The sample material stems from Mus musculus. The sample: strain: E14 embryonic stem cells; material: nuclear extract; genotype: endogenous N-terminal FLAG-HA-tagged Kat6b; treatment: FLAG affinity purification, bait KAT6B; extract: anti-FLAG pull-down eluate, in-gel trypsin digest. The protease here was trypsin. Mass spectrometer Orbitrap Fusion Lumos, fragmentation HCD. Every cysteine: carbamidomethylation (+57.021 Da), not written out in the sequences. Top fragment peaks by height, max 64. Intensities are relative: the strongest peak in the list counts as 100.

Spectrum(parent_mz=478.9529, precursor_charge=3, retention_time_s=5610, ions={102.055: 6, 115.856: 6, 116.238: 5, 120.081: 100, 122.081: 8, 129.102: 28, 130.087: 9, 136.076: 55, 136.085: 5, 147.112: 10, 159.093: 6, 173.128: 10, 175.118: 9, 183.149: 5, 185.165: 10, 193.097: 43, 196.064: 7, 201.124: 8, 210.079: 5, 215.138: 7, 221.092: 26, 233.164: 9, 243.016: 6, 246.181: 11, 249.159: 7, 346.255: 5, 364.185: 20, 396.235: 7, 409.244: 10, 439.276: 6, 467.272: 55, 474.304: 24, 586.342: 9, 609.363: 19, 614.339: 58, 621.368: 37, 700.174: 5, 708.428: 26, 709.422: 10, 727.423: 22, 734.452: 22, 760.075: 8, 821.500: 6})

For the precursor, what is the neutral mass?
Neutral mass = 3 × (m/z − 1.00728) = 1433.837 Da.

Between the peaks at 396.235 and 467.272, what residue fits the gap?
It works out to 71.037, which fits alanine (A) (residue mass 71.037).

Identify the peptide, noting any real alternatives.
* RAPAAFLVSLYVK: 99%

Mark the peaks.
120.081 is immonium F; 614.339 is b6; 136.076 is immonium Y; 467.272 is b5; 129.102 is y1-H2O; 708.428 is y6; 727.423 is b7; 364.185 is internal SLY; 609.363 is y5; 246.181 is y2; 147.112 is y1; 173.128 is internal SL-CO; 409.244 is y3; 130.087 is y1-NH3; 586.342 is a6; 201.124 is internal SL; 396.235 is b4; 439.276 is a5

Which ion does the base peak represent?
Identity of m/z 120.081: immonium F - the immonium ion of phenylalanine.

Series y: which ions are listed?
y1, y2, y3, y5 and y6.